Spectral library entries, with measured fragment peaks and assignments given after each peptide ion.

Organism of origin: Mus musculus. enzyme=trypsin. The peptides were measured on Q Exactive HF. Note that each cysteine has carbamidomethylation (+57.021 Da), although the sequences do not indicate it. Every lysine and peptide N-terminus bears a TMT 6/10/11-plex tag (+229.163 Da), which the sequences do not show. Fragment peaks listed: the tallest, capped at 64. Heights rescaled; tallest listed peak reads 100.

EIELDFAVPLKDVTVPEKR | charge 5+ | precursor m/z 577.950
103.055	6	?
112.087	5	Imm-R-NH3
120.081	89	Imm-F
158.093	8	y1-NH3+
175.119	61	y1+
183.149	11	int PL-CO
211.144	5	int PL
219.113	5	int FA
229.118	6	int LD
230.170	23	tag ion
235.108	7	int DF-CO
263.103	6	int DF
266.692	12	y2++
271.086	4	?
272.070	8	?
273.120	12	?
284.705	4	?
289.097	7	?
290.146	7	?
331.218	5	?
342.218	15	?
359.213	17	b1+
376.276	6	?
377.755	6	?
379.740	7	y4++
403.140	6	?
433.151	6	?
469.216	6	?
472.297	17	b2+
473.295	6	int KD
479.798	7	y6++
487.227	11	?
500.193	10	?
510.653	6	y9+++
529.333	26	y7++
532.378	5	y2+
543.199	16	?
544.183	5	?
548.348	7	y10+++
560.225	58	?
561.209	38	?
568.402	4	int PLK
573.345	6	a3+
580.364	10	?
580.698	89	y11+++
586.378	4	int LKD
601.340	47	b3+
613.721	9	y12+++
637.401	5	y13+++
683.430	17	int PLKD
698.441	5	?
714.424	13	b4+
741.447	12	y4-NH3+
758.473	15	y4+
782.499	4	int PLKDV
791.481	6	?
791.982	14	?
792.985	15	?
828.447	5	?
829.452	100	b5+
870.543	8	y11++
958.592	7	y6+
976.520	17	b6+
1047.558	15	b7+
Conf.: 99%

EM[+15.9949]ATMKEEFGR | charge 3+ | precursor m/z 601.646
102.055	13	Imm-E
104.053	5	Imm-M
110.072	3	?
112.087	16	Imm-R-NH3
115.087	4	?
116.071	3	?
120.081	13	Imm-F
158.092	16	y1-NH3+
169.134	9	?
172.108	4	?
175.119	34	y1+
176.159	4	?
186.153	4	?
188.160	8	?
214.433	10	?
215.114	5	y2-NH3+
230.170	100	tag ion
232.140	8	y2+
273.212	30	?
331.218	54	a1+
359.212	24	b1+
362.183	10	y3-NH3+
376.276	16	?
379.209	37	y3+
442.251	10	b2-CH4SO+
487.308	10	?
497.778	4	y6++
504.335	9	?
508.251	18	y4+
513.288	11	b3-CH4SO+
526.289	4	?
551.634	12	?
551.820	10	?
563.300	19	y7++
575.307	4	b6-NH3++
580.313	45	parent-CH4SO+++
613.823	4	y8++
614.335	16	b4-CH4SO+
616.343	16	?
637.294	10	y5+
648.335	12	b7++
649.343	23	y9++
666.866	9	?
680.864	18	?
690.436	12	?
690.860	5	?
691.360	8	?
747.884	3	?
748.887	4	?
749.385	4	?
755.388	4	?
762.400	4	?
782.392	8	?
783.896	8	?
790.902	17	?
791.403	38	?
1224.591	3	?
1226.605	4	?
1352.622	3	?
1412.663	4	?
1422.657	8	?
1424.661	12	?
1428.686	14	?
1430.684	12	?
Conf.: 99%